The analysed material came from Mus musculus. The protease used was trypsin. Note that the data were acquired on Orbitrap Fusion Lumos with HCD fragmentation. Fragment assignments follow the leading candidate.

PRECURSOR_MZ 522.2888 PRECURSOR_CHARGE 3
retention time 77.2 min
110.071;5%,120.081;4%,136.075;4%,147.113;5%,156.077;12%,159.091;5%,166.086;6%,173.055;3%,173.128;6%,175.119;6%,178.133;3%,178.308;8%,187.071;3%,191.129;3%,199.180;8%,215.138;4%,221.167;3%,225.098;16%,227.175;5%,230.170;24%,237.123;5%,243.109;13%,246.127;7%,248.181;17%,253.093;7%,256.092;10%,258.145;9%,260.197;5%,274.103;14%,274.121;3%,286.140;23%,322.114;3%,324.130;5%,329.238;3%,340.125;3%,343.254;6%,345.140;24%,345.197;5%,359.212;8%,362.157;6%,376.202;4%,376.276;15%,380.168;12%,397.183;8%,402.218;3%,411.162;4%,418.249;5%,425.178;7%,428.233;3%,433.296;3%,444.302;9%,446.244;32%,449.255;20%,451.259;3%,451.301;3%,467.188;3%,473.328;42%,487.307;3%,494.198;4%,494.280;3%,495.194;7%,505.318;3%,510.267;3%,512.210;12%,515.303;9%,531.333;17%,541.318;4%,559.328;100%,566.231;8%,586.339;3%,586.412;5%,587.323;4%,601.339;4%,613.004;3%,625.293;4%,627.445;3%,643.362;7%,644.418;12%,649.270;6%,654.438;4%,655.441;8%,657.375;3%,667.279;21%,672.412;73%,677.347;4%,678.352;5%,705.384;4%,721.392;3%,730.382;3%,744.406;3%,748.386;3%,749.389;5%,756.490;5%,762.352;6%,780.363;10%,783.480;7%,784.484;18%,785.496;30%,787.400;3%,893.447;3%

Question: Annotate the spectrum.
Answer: y1+ 156.077, y2+ 243.109, y3+ 380.168, y4+ 495.194, y5+ 566.231, y6+ 667.279, y7+ 780.363, y8+ 893.447, b1+ 345.197, b2+ 446.244, b3+ 559.328, b4+ 672.412, b5+ 785.496, y2-H2O+ 225.098, y3-H2O+ 362.157, y6-H2O+ 649.270, y7-H2O+ 762.352, b2-H2O+ 428.233, b3-H2O+ 541.318, a2+ 418.249, a3+ 531.333, a4+ 644.418, AD internal 187.071, LI-CO internal 199.180, TL internal 215.138, LI internal 227.175, DH internal 253.093, DHS-H2O internal 322.114, ADH internal 324.130, DHS internal 340.125, ADHS internal 411.162, TADH internal 425.178, immonium H 110.071, whole tag 230.170

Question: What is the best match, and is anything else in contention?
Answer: (+229.16)-DTLILITADHSH [99%]